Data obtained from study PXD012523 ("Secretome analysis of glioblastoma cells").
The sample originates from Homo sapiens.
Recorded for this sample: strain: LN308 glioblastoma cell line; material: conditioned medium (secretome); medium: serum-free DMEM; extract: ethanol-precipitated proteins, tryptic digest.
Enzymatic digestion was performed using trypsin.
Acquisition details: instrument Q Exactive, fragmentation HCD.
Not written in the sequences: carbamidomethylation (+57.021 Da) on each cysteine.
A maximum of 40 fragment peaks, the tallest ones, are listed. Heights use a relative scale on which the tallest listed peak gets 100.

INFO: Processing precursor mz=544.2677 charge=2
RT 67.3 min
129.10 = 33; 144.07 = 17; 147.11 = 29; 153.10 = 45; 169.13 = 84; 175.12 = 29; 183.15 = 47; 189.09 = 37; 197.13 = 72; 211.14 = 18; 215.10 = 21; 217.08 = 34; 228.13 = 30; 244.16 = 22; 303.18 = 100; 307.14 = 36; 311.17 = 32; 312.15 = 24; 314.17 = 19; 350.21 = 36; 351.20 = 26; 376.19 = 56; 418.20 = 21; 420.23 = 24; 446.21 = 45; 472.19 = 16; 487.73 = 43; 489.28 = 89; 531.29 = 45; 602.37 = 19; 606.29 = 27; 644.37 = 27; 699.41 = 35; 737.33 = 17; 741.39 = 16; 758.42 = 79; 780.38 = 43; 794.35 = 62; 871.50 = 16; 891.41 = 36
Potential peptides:
1. (+26.02)-LGPGMADICK (confidence 0.80)
Neutral mass: 1086.521 Da
Labelled peaks:
129.10  y1-H2O
147.11  y1
169.13  a2
197.13  b2
307.14  y2
351.20  b4
420.23  y3
446.21  y8 2+
472.19  internal PGMAD
606.29  y5
737.33  y6
794.35  y7
891.41  y8